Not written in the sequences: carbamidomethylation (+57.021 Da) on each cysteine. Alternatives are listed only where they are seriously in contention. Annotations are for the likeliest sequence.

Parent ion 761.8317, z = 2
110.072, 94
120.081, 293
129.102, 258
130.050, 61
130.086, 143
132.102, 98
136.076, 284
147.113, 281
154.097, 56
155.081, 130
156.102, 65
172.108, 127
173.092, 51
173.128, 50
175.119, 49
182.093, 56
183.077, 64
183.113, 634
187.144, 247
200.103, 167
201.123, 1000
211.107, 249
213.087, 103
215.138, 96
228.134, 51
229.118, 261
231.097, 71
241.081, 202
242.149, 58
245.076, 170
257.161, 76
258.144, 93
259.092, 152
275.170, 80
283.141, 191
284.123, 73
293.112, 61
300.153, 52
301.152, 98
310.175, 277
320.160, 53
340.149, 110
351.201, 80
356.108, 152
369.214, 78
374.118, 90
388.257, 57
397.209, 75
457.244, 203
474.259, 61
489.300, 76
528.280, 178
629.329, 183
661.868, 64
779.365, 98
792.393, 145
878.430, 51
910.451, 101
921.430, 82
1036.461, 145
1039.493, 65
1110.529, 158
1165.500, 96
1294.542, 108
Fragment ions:
147.113 y1
310.175 y2
457.244 y3
528.280 y4
629.329 y5
792.393 y6
921.430 y7
1036.461 y8
1165.500 y9
1294.542 y10
229.118 b2
129.102 y1-H2O
130.086 y1-NH3
211.107 b2-H2O
340.149 b3-H2O
201.123 a2
155.081 TA-H2O internal
173.092 TA internal
231.097 EE-CO internal
241.081 EE-H2O internal
245.076 ED internal
259.092 EE internal
293.112 EY internal
320.160 TAF internal
356.108 EED-H2O internal
374.118 EED internal
120.081 Imm-F
136.076 Imm-Y
Best match: EVEEDEYTAFYK (99%)
Modified residues: none; Formula: C69H95N13O26; Theoretical neutral mass: 1521.6511 Da; Precursor mass error: -1.5 ppm; Intensity explained: 59%; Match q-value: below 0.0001; Protein match: Endoplasmin (hsp90b1, Q7T3L3); Neutral mass: 1521.649 Da

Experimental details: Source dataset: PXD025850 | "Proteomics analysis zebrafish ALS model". Sample: Danio rerio. Recorded for this sample: material: whole larvae; time: 6 days post fertilization. The digestion used trypsin. What were the spectra measured on? Q Exactive.